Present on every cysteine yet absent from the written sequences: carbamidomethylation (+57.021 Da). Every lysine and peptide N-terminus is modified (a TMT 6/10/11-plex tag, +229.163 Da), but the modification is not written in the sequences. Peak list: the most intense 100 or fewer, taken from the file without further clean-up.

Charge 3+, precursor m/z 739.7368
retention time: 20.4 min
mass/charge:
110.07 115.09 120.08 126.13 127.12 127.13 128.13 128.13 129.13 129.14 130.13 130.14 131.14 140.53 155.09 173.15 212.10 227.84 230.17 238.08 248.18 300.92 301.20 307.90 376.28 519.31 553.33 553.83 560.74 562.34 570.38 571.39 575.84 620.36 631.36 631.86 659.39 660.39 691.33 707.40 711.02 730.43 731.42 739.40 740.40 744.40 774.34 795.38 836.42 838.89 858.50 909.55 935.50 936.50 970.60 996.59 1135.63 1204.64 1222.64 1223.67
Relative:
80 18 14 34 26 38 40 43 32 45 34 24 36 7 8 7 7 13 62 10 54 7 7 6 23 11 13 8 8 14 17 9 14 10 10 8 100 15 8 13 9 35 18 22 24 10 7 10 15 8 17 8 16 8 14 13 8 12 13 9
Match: Q[Ammonia-loss]DPPSVVVTSHQAPGEK (0.65)
What each peak is:
H immonium	110.07
tag reporter	126.13
tag reporter	127.12
tag reporter	127.13
tag reporter	128.13
tag reporter	128.13
tag reporter	129.13
tag reporter	129.14
tag reporter	130.13
tag reporter	130.14
tag reporter	131.14
cleaved tag	230.17
y1	376.28
y3	562.34
y4	659.39
y4 13C	660.39
y5	730.43
b12++	744.40
b6	836.42
y6	858.50
b7	935.50
b7 13C	936.50
b9	1135.63
b10-H2O	1204.64
b10	1222.64

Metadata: Material from Homo sapiens was analysed. Experimental condition: material: vitreous humor. Digestion was done with trypsin. Fragment spectra were generated by HCD and measured on Orbitrap Exploris 480.